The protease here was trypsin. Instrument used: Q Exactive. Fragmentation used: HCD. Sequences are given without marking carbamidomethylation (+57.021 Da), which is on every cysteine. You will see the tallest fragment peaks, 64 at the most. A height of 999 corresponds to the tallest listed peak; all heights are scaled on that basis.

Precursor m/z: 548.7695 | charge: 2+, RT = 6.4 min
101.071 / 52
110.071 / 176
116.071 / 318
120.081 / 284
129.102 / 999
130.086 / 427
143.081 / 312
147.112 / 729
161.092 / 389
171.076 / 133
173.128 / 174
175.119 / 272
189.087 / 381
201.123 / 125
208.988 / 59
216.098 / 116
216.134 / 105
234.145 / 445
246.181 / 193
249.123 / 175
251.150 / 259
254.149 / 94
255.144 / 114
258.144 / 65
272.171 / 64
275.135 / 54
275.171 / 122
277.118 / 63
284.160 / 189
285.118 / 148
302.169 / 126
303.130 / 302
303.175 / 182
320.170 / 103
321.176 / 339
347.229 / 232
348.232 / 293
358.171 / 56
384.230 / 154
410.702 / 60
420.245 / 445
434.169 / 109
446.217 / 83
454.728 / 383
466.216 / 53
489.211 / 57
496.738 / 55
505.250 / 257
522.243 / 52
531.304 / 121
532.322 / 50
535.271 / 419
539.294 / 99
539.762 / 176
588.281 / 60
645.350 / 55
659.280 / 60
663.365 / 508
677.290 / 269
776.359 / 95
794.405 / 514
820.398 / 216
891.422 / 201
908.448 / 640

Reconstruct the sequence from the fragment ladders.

A precursor at m/z 548.7695 with charge 2+ means a neutral mass of 1095.524 Da.

Take water plus a proton (19.018) as the start and read the y series from the C-terminus:
y1 147.112: +128.094 = K
y2 234.145: +87.033 = S
y3 321.176: +87.031 = S
y4 420.245: +99.069 = V
y5 535.271: +115.026 = D
y6 663.365: +128.094 = K
y7 794.405: +131.040 = M
y8 908.448: +114.043 = N
Gap between the last y ion and the whole peptide (MH+): 188.08 = a gap, perhaps S + T

Reading from the N-terminal end, the b series starts at a proton (1.007):
b2 189.087: +188.080 = a gap, perhaps G + M, or S + T
b3 303.130: +114.043 = N
b4 434.169: +131.039 = M
b6 677.290: +243.121 = a gap, perhaps D + K, or R + S
b7 776.359: +99.069 = V
Whole peptide (MH+, less water) minus the last b ion: 302.16 = an unresolved gap

So far the sequence reads [188.080 Da]NMKDVSSK, with masses in place of the unread parts.

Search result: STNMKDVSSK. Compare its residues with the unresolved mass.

ST accounts for the 188.080 gap (calc. 188.080).
Total: 1095.523 Da calculated, 1095.524 Da from the precursor.

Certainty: almost certain, 99%
Peak identities: 147.11: y(1) | 234.15: y(2) | 321.18: y(3) | 420.25: y(4) | 535.27: y(5) | 663.37: y(6) | 794.41: y(7) | 908.45: y(8) | 454.73: y(8)^2 | 505.25: y(9)^2 | 189.09: b(2) | 303.13: b(3) | 434.17: b(4) | 677.29: b(6) | 776.36: b(7) | 129.10: y(1)-H2O | 130.09: y(1)-NH3 | 216.13: y(2)-H2O | 645.35: y(6)-H2O | 891.42: y(8)-NH3 | 446.22: y(8)-NH3^2 | 496.74: y(9)-NH3^2 | 171.08: b(2)-H2O | 285.12: b(3)-H2O | 659.28: b(6)-H2O | 161.09: a(2) | 275.14: a(3) | 539.76: precursor-H2O^2 | 216.10: internal-TN | 489.21: internal-NMKD